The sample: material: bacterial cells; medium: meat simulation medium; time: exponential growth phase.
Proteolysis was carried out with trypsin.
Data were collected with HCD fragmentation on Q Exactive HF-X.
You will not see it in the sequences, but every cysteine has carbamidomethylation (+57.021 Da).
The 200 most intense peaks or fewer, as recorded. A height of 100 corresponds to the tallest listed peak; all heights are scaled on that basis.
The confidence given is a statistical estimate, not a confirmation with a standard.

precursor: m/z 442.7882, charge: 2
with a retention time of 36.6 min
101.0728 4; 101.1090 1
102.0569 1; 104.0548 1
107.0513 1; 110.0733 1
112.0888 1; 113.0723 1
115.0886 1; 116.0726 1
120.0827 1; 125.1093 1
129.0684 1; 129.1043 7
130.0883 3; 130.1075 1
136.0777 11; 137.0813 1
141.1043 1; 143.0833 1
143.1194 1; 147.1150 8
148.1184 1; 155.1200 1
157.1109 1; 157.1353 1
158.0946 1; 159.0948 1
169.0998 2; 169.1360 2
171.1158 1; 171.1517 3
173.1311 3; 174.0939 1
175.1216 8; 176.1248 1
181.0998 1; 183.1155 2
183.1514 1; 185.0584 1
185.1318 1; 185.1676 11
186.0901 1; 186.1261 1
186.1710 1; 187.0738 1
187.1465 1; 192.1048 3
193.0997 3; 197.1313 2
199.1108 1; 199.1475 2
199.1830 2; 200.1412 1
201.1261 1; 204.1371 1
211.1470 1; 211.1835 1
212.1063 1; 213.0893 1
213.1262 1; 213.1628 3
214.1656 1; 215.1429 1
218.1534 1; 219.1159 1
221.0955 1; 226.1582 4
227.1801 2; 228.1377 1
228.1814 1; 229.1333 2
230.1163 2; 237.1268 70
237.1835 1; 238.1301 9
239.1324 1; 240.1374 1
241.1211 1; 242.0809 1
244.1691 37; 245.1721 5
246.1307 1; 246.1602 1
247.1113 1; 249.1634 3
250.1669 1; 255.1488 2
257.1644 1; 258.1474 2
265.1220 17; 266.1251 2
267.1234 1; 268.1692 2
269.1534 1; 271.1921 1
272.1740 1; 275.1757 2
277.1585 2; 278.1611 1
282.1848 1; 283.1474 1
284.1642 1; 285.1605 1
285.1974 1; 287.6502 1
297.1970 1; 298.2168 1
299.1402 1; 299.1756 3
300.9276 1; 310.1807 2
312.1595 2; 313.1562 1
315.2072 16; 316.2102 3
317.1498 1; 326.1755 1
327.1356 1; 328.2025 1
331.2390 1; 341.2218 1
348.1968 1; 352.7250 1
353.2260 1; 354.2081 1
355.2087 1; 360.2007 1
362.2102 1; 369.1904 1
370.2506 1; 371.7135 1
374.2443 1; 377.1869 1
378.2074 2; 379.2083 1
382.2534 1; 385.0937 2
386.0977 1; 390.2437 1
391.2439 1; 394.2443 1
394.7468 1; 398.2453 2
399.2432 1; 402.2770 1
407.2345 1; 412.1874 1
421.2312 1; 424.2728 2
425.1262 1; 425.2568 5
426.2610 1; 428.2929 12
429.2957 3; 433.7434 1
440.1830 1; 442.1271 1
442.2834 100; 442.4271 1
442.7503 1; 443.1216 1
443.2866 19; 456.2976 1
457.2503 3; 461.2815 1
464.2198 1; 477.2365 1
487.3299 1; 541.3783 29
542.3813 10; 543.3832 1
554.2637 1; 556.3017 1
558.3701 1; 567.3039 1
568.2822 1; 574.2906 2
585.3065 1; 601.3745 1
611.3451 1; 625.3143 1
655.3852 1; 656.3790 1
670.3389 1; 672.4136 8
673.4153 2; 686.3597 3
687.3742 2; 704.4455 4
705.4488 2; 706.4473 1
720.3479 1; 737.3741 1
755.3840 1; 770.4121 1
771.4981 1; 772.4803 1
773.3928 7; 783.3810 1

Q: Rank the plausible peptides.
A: LVANLVQK, 0.99

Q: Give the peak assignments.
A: 101.0728 Imm-Q; 101.1090 Imm-K; 129.1043 y1-H2O; 130.0883 y1-NH3; 130.1075 y1-H2O 13C; 147.1150 y1; 148.1184 y1 13C; 185.1676 a2; 186.1710 a2 13C; 213.1628 b2; 214.1656 b2 13C; 244.1691 y4^2; 257.1644 y2-H2O; 258.1474 y2-NH3; 275.1757 y2; 285.1605 VAN internal; 299.1756 ANL internal; 341.2218 LVQ internal; 370.2506 a4; 374.2443 y3; 398.2453 b4; 487.3299 y4; 601.3745 y5; 655.3852 y6-NH3; 672.4136 y6; 673.4153 y6 13C

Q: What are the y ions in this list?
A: y1, y2, y3, y4, y5 and y6.